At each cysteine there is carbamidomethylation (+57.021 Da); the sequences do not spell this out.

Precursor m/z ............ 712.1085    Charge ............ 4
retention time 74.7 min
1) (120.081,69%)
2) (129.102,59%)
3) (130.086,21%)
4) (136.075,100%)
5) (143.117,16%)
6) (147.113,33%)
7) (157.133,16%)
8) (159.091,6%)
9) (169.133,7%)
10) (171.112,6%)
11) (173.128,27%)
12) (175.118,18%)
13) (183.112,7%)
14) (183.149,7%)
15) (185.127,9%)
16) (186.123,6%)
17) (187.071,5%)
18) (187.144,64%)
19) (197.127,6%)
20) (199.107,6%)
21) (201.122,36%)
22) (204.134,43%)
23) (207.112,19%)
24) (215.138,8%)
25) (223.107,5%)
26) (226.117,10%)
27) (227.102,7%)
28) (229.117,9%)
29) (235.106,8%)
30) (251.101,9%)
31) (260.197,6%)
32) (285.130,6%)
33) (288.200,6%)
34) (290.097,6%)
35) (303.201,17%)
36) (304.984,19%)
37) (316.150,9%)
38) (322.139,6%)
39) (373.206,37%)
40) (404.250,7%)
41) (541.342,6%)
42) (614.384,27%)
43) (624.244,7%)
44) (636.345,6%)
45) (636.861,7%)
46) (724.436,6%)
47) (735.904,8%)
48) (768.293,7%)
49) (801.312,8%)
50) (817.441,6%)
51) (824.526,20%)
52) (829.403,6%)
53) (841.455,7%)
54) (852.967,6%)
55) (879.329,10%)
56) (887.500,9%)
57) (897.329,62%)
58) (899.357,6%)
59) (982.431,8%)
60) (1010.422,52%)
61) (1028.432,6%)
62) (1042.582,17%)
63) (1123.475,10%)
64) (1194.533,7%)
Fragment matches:
147.113 y1 +K
204.134 y2 +G
303.201 y3 +V
404.250 y4 +T
614.384 y6 +PL
1042.582 y10
735.904 y14++
817.441 y15++ +Y
852.967 y16++ +A
227.102 b2 +EP
1028.432 b9
129.102 y1-H2O
130.086 y1-NH3
186.123 y2-H2O
724.436 y7-H2O
624.244 b5-H2O
768.293 b7-H2O
897.329 b8-H2O
1010.422 b9-H2O
1194.533 b11-H2O
199.107 a2
143.117 internal-LG-CO
157.133 internal-LA-CO
171.112 internal-LG
173.128 internal-SI-CO
183.112 internal-SI-H2O
185.127 internal-LA
187.144 internal-LT-CO
197.127 internal-LT-H2O
201.122 internal-SI
207.112 internal-AY-CO
215.138 internal-LT
223.107 internal-YS-CO
226.117 internal-QP
229.117 internal-ID
235.106 internal-AY
251.101 internal-YS
316.150 internal-SID
322.139 internal-AYS
136.075 Imm-Y
Proposed peptides:
1) EPYDHGSEILAYSIDLGDKQPLTVGK	high
Modifications: none | Molecular formula: C127H197N31O43 | Theoretical neutral mass: 2844.4182 Da | Mass error: -4.7 ppm | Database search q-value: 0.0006 | Observed mass: 2844.405 Da | Residues whose order the peaks leave open: E1-P2, Y3-I9, S13-L16, G17-Q20, P21-L22

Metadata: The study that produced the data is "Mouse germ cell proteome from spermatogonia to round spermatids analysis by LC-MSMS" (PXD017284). The biological material was derived from Mus musculus. Sample details: material: male germ cells; fraction: fraction 2. Digestion enzyme: trypsin. Instrument: Q Exactive HF, HCD.